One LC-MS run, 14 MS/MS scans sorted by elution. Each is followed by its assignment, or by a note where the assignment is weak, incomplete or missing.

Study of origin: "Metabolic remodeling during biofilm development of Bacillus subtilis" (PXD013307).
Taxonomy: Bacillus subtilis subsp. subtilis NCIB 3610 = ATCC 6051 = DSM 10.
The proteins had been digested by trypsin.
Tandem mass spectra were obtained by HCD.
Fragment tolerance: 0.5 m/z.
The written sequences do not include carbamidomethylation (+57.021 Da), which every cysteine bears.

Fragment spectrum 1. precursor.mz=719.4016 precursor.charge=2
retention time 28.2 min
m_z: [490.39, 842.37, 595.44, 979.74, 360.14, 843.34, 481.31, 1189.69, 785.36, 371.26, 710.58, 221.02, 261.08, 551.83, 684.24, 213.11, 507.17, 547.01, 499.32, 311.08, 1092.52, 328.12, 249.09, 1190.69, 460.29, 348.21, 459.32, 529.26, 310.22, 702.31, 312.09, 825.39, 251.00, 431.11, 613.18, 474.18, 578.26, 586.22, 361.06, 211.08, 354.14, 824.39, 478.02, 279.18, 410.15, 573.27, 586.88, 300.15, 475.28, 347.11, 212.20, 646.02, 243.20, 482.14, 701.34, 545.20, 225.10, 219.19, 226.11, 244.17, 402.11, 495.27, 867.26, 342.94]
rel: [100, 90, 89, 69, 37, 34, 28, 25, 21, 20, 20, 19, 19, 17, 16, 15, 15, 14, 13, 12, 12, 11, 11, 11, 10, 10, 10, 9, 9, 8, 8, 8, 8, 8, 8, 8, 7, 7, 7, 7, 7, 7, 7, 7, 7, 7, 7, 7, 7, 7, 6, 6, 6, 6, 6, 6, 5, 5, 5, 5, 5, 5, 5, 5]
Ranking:
#1 FTPLHGTANKPVR - confident
Calculated monoisotopic mass: 1436.7888 Da
Share of listed intensity explained: 66%
Cleavages seen: 10 of 12
Neutral mass: 1436.789 Da
Matched peaks:
a2: 221.02
b2: 249.09
b3-H2O: 328.12
y3-NH3: 354.14
y3: 371.26
a4: 431.11
b4: 459.32
y4-H2O or y9-H2O^2+: 481.31
y9^2+: 490.39
y4: 499.32
y10^2+: 547.01
b5-H2O: 578.26
y11^2+ or y5-H2O: 595.44
y5: 613.18
y12^2+: 646.02
y6: 684.24
parent-H2O^2+: 710.58
y7: 785.36
y8-H2O: 824.39
y8: 842.37
y8 iso1: 843.34
y9: 979.74
y10: 1092.52
y11: 1189.69
y11 iso1: 1190.69

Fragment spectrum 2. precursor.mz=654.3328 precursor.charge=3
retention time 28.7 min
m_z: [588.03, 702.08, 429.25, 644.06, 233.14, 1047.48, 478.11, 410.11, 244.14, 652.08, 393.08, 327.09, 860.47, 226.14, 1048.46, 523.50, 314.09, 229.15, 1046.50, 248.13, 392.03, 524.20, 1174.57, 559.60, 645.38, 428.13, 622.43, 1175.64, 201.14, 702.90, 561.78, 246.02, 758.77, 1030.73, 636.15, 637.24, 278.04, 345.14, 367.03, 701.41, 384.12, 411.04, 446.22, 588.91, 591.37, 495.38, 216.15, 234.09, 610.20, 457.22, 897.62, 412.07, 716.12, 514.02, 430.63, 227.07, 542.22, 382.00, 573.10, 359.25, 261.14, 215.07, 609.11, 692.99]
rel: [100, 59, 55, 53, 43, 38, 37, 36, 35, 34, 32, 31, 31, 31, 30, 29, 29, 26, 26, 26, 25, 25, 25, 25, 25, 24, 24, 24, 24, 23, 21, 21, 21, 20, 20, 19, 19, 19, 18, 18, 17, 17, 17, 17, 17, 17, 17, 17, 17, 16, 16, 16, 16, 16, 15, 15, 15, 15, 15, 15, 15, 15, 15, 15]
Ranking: unassigned
Neutral mass: 1959.977 Da

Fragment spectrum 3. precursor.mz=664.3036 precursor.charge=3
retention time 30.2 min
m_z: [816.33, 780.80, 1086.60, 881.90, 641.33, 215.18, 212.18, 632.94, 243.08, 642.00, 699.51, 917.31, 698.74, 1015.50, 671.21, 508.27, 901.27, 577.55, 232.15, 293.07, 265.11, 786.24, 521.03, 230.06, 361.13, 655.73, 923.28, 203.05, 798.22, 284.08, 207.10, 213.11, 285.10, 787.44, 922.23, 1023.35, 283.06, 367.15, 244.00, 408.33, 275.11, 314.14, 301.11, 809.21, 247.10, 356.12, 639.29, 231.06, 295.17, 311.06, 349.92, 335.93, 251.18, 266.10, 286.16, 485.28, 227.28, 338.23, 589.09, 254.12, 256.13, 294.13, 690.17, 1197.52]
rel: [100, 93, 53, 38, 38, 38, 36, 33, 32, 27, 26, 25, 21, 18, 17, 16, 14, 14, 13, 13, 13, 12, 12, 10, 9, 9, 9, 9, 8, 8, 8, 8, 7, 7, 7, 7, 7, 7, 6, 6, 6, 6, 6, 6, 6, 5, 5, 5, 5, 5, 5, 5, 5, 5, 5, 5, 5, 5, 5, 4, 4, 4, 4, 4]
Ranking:
#1 GTAMAYDQID(-18.01)GAPEERER - likely
Neutral mass: 1989.889 Da
Matched peaks:
b3-H2O: 212.18
b3: 230.06
y4^2+: 295.17
b4: 361.13
y6^2+: 408.33
y9^2+: 521.03
y10^2+: 577.55
y11^2+: 641.33
y12^2+: 698.74
y13^2+: 780.80
y14^2+: 816.33
y15^2+: 881.90
y16^2+: 917.31

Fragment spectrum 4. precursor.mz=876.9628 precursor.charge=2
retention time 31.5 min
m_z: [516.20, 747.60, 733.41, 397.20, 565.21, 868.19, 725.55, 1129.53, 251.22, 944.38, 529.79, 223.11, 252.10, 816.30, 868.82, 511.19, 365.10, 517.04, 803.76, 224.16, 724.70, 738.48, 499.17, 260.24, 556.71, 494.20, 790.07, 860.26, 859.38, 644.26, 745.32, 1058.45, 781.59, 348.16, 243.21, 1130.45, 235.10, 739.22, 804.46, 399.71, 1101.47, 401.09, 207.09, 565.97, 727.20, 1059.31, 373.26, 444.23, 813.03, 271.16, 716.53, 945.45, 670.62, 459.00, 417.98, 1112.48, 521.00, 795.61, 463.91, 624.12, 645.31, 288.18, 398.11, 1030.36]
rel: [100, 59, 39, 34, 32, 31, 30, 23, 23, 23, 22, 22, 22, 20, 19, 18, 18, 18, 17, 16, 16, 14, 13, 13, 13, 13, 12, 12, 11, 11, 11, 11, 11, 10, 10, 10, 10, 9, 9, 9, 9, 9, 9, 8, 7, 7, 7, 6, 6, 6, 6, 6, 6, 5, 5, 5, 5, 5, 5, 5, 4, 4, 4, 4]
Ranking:
#1 RMIDGATAQNALNHIK - confident
Calculated monoisotopic mass: 1751.9101 Da
Share of listed intensity explained: 61%
Cleavages seen: 12 of 15
Neutral mass: 1751.911 Da
Matched peaks:
y2-NH3: 243.21
y2: 260.24
b2-NH3: 271.16
b2: 288.18
a3: 373.26
y3: 397.20
y3 iso1: 398.11
b3: 401.09
y4-NH3: 494.20
b4-NH3: 499.17
y4: 511.19
b4: 516.20
b4 iso1: 517.04
b10^2+: 529.79
b11^2+: 565.21
b6: 644.26
b6 iso1: 645.31
b7-H2O: 727.20
y14^2+: 733.41
b7: 745.32
b14^2+: 747.60
b8: 816.30
parent-H2O^2+: 868.19
b9: 944.38
b9 iso1: 945.45
a10: 1030.36
b10: 1058.45
b10 iso1: 1059.31
a11: 1101.47
b11-NH3: 1112.48
b11: 1129.53
b11 iso1: 1130.45

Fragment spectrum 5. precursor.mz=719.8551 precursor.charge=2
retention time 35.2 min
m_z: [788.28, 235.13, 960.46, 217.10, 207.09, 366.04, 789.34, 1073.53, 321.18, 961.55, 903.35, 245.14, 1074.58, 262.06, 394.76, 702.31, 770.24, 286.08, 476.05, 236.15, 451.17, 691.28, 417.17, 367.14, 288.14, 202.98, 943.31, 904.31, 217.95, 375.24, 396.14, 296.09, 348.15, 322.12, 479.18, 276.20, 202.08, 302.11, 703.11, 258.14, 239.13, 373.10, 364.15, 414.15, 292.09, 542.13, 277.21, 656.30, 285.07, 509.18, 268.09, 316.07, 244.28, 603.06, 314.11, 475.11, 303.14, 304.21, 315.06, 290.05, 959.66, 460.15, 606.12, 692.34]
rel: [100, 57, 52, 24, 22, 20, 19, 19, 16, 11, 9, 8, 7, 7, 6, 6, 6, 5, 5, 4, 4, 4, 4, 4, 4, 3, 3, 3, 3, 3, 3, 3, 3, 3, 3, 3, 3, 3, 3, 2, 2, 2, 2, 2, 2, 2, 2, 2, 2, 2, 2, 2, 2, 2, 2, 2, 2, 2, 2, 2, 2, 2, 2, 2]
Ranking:
#1 YAMIGDPSQTISR - confident
Calculated monoisotopic mass: 1437.6922 Da
Share of listed intensity explained: 76%
Cleavages seen: 9 of 12
Neutral mass: 1437.696 Da
Matched peaks:
a2: 207.09
b2-H2O: 217.10
b2: 235.13
y2-NH3: 245.14
y2: 262.06
b3-H2O: 348.15
b3: 366.04
b3 iso1: 367.14
y3: 375.24
a4: 451.17
y4: 476.05
b4: 479.18
y6: 691.28
y6 iso1: 692.34
y7-H2O: 770.24
y7: 788.28
y7 iso1: 789.34
y8: 903.35
y8 iso1: 904.31
y9-NH3: 943.31
y9: 960.46
y9 iso1: 961.55
y10: 1073.53
y10 iso1: 1074.58

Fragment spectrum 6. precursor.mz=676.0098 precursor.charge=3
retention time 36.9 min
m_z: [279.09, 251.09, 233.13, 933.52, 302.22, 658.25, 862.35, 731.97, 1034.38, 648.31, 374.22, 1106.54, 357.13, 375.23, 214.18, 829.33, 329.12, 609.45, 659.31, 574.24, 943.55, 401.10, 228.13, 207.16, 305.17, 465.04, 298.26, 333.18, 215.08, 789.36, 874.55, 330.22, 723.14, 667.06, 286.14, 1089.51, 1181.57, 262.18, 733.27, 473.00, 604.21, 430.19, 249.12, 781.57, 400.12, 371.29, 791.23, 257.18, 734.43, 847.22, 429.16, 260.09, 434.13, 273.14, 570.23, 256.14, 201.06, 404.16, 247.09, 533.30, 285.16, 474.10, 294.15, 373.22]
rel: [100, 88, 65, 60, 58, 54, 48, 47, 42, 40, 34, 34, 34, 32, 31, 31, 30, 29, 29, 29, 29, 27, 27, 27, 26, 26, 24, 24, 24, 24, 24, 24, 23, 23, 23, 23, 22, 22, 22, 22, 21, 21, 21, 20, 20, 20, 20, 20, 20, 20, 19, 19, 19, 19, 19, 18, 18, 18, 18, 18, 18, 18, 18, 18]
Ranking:
#1 YDADVNLEYNGK(+70.04)TVNLK - possible
Neutral mass: 2025.008 Da
Matched peaks:
a2: 251.09
y2: 260.09
b2: 279.09
y3-NH3: 357.13
y3: 374.22
b4: 465.04
b9-H2O^2+: 533.30
y5: 574.24
y10-H2O^2+: 609.45
y12^2+: 731.97
y13^2+: 781.57
b7: 791.23
y7: 829.33
y15^2+: 874.55
y8: 943.55
y9-NH3: 1089.51
y9: 1106.54

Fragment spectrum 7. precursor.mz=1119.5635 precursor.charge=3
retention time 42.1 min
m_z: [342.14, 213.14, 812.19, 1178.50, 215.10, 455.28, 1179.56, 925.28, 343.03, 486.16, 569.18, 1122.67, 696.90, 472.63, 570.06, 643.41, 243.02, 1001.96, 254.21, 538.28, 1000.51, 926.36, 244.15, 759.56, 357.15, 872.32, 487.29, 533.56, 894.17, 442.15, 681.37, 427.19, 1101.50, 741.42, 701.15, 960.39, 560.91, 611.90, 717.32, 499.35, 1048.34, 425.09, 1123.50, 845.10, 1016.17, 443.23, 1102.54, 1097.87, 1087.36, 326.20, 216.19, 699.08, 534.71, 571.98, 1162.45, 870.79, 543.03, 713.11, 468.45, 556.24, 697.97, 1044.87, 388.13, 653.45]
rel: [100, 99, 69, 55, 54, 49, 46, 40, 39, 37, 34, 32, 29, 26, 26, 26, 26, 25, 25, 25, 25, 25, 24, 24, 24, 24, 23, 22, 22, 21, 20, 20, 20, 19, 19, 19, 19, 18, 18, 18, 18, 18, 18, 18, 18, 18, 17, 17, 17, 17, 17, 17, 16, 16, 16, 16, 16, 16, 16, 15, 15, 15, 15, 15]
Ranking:
#1 VIEITESKVTAKPDSADVYMGPVIDQGSYDK with an M+1 precursor - probable
Calculated monoisotopic mass: 3354.6541 Da
Share of listed intensity explained: 35%
Cleavages seen: 10 of 30
Neutral mass: 3355.669 Da (M+1 peak)
Matched peaks:
b2: 213.14
b3: 342.14
y3: 425.09
b4: 455.28
b5-H2O: 538.28
b5: 556.24
y5: 569.18
b13^2+: 699.08
y7: 812.19
y8: 925.28
y8 iso1: 926.36
y11: 1178.50
y11 iso1: 1179.56

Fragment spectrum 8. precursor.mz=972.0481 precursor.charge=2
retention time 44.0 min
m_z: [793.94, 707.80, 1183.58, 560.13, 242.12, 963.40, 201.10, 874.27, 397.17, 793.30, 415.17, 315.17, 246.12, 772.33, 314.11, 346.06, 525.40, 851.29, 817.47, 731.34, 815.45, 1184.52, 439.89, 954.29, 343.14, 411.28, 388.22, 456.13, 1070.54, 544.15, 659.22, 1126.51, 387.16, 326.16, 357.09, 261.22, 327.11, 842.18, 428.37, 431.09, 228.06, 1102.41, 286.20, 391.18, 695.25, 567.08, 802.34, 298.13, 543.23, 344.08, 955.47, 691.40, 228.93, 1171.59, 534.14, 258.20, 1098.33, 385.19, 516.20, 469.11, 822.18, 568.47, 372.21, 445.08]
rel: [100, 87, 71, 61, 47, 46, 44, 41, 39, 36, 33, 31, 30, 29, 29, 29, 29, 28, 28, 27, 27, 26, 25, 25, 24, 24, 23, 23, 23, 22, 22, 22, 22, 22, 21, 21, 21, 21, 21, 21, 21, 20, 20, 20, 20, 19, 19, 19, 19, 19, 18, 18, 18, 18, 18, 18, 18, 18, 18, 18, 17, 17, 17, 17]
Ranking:
#1 AEITFK(+70.04)GGPVTLVGQEVK - probable
Calculated monoisotopic mass: 1942.0775 Da
Share of listed intensity explained: 43%
Cleavages seen: 12 of 17
Neutral mass: 1942.082 Da
Matched peaks:
b2: 201.10
y2-H2O: 228.06
y2: 246.12
a3: 286.20
b3: 314.11
y3-H2O: 357.09
a4: 387.16
b4-H2O: 397.17
b4: 415.17
a5: 534.14
y5-NH3: 543.23
b5-H2O: 544.15
y5: 560.13
y6: 659.22
y13^2+: 691.40
y7: 772.33
y15^2+: 815.45
b7: 817.47
b8: 874.27
parent-H2O^2+: 963.40
b10: 1070.54
y11: 1126.51
b11: 1171.59
y12: 1183.58
y12 iso1: 1184.52

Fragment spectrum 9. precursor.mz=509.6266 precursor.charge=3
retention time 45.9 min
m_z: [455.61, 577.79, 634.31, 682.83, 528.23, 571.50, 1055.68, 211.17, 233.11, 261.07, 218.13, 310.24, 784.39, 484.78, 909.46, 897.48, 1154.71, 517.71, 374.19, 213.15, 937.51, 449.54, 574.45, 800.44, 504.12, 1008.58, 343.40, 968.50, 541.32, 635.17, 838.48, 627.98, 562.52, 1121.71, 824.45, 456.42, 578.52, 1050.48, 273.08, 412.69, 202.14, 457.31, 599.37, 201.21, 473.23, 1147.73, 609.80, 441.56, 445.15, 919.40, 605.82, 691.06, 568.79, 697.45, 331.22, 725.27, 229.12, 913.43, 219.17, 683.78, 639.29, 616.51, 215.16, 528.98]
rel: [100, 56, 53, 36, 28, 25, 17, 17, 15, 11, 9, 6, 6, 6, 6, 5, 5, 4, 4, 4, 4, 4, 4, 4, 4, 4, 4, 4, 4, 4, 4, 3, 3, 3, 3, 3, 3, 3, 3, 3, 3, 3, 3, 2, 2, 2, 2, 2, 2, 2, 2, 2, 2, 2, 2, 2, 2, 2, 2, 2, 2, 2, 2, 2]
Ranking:
#1 NSAIPMLDLK(+70.04)NIK - probable
Calculated monoisotopic mass: 1525.8538 Da
Share of listed intensity explained: 29%
Cleavages seen: 8 of 12
Neutral mass: 1525.858 Da
Matched peaks:
b2: 202.14
b3: 273.08
y3: 374.19
y9^2+: 571.50
b10^2+: 577.79
y10^2+: 627.98
b11^2+: 634.31
b12^2+: 691.06
y6: 800.44
y7: 913.43

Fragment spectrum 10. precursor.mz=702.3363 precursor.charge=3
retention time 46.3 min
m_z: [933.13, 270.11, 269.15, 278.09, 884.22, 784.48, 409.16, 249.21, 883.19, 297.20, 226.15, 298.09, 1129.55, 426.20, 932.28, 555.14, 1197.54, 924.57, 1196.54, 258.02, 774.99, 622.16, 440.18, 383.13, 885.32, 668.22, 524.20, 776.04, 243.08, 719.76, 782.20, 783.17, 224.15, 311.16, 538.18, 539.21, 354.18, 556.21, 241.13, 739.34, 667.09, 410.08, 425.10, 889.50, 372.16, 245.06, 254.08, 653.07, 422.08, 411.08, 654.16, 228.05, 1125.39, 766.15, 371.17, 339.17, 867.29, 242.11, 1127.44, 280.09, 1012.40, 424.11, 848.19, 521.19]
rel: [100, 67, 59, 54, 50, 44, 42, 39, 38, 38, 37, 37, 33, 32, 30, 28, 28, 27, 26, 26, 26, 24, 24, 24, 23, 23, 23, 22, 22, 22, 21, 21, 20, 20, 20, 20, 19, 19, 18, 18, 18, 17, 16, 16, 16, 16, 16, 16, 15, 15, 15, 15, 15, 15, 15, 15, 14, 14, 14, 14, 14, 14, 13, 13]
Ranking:
#1 AGIN(-17.03)TVQELANKTEEDMMK - likely
Neutral mass: 2103.987 Da
Matched peaks:
b3-H2O: 224.15
b6^2+: 270.11
y2: 278.09
a4: 311.16
b4: 339.17
y3: 409.16
b5: 440.18
y4: 524.20
y12^2+: 719.76
y13-H2O^2+: 774.99
y6: 782.20
y7: 883.19
y15^2+: 884.22
y16^2+: 932.28
y9: 1125.39
y10: 1196.54

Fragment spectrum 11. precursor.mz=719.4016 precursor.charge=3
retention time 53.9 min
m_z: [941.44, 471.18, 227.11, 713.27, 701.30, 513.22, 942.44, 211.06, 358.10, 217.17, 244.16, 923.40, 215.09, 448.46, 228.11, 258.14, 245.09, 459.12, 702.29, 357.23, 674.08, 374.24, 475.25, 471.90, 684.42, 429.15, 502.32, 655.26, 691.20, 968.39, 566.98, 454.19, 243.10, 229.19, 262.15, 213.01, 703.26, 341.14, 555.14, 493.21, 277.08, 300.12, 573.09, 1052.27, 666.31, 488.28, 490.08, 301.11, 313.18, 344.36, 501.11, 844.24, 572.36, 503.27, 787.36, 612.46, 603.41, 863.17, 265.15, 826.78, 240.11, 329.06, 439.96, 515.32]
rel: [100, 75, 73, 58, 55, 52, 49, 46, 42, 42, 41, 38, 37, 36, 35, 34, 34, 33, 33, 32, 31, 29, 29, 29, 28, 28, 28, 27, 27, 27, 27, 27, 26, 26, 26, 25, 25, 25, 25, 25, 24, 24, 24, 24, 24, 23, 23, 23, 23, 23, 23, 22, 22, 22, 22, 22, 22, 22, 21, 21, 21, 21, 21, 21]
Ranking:
#1 SLKN(+0.98)GVIPIYEPGLADLVEK - probable
Calculated monoisotopic mass: 2155.1776 Da
Share of listed intensity explained: 26%
Cleavages seen: 9 of 19
Neutral mass: 2155.183 Da
Matched peaks:
b3: 329.06
b7^2+: 357.23
y9^2+ or y4-NH3: 471.18
y4: 488.28
b5: 501.11
y5: 603.41
y6 or y12^2+: 674.08
b7: 713.27
y7: 787.36
y8: 844.24
b9: 923.40
y9: 941.44
y9 iso1: 942.44

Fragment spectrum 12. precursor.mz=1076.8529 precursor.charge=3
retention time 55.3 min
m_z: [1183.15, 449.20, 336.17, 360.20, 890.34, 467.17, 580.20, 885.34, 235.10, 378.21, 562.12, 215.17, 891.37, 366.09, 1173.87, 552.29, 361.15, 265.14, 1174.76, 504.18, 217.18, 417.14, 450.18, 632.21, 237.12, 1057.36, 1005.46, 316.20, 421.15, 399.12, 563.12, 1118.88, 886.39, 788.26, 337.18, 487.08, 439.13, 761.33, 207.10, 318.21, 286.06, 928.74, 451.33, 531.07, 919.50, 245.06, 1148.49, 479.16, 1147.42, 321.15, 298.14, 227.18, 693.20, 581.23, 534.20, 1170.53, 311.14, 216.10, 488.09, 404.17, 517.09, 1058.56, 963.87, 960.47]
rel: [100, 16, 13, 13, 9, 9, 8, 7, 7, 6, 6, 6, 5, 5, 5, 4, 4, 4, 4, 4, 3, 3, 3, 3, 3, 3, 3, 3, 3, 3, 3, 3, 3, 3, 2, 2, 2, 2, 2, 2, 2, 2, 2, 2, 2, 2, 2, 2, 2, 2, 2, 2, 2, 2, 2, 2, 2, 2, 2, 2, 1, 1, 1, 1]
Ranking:
#1 ITYAMIGDPSQTISRN(+0.98)FDVLDEETGLADR - possible
#2 ITYAMIGDPSQTISR(+0.98)NFDVLDEETGLADR - unlikely
#3 ITYAMIGDPSQ(+0.98)TISRNFDVLDEETGLADR - unlikely
Localization is not certain.
Neutral mass: 3227.537 Da
Matched peaks (top candidate):
b2: 215.17
b3-H2O: 360.20
b3: 378.21
b4: 449.20
b4 iso1: 450.18
a5: 552.29
b5: 580.20
b5 iso1: 581.23
y6: 632.21
y7: 761.33
y8: 890.34
y8 iso1: 891.37
y9: 1005.46

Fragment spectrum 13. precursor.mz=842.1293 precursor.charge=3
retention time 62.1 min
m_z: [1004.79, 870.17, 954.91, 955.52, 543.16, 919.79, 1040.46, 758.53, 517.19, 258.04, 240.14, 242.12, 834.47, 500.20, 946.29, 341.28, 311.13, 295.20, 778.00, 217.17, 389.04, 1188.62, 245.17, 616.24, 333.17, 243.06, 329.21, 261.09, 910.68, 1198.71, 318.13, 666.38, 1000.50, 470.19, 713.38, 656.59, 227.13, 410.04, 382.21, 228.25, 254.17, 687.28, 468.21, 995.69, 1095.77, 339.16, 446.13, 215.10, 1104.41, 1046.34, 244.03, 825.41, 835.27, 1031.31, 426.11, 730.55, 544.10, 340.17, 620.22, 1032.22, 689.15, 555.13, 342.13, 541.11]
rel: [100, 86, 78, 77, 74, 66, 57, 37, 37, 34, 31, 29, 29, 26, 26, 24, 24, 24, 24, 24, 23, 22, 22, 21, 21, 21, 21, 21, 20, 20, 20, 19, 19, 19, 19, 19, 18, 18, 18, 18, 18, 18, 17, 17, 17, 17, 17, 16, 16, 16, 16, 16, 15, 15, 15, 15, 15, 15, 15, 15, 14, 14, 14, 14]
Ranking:
#1 GMEQAVAVAIENLK(+70.04)EISKPIEGK - probable
Calculated monoisotopic mass: 2523.3618 Da
Share of listed intensity explained: 49%
Cleavages seen: 15 of 22
Neutral mass: 2523.366 Da
Matched peaks:
b3: 318.13
y3: 333.17
b4: 446.13
b5-NH3: 500.20
b5: 517.19
y5: 543.16
y5 iso1: 544.10
b6: 616.24
y11^2+: 656.59
b7: 687.28
y12^2+: 713.38
y7: 758.53
y13^2+: 778.00
y14^2+: 834.47
y15^2+: 870.17
y16^2+: 919.79
y17^2+: 954.91
y9: 1000.50
y18^2+: 1004.79
y19^2+ or b19^2+: 1040.46
y20^2+: 1104.41
y10: 1198.71

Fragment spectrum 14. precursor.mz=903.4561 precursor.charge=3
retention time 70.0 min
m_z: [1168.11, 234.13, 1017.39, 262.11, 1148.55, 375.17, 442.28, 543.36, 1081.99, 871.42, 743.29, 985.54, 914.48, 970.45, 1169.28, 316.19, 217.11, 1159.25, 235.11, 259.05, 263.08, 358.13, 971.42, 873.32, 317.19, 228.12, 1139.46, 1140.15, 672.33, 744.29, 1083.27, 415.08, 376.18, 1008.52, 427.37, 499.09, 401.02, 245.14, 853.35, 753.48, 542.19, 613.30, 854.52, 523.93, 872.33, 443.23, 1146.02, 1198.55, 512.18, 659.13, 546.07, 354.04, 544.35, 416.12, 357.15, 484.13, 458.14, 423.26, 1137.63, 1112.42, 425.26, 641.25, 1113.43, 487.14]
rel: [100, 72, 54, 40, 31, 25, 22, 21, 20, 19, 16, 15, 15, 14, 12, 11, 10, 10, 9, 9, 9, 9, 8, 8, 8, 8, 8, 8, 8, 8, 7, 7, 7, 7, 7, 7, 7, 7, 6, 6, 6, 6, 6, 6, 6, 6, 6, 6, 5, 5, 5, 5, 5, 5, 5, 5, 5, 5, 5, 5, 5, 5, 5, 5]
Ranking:
#1 NFIGDEPFAVLLGDDIVQAETPGLR with a sodium ion in place of a proton (+21.982 Da) (unlocalised) - probable
Neutral mass: 2707.346 Da
Matched peaks:
a2: 234.13
b2-NH3: 245.14
b2: 262.11
b3-H2O: 357.15
b3-NH3: 358.13
b3: 375.17
b3 iso1: 376.18
y4-NH3: 425.26
y4: 442.28
y4 iso1: 443.23
y5: 543.36
y5 iso1: 544.35
y6: 672.33
y7: 743.29
y7 iso1: 744.29
y14^2+: 753.48
y8-H2O: 853.35
y8: 871.42
y8 iso1: 872.33
y9: 970.45
y9 iso1: 971.42
y19^2+: 1017.39
y20^2+: 1081.99
y11: 1198.55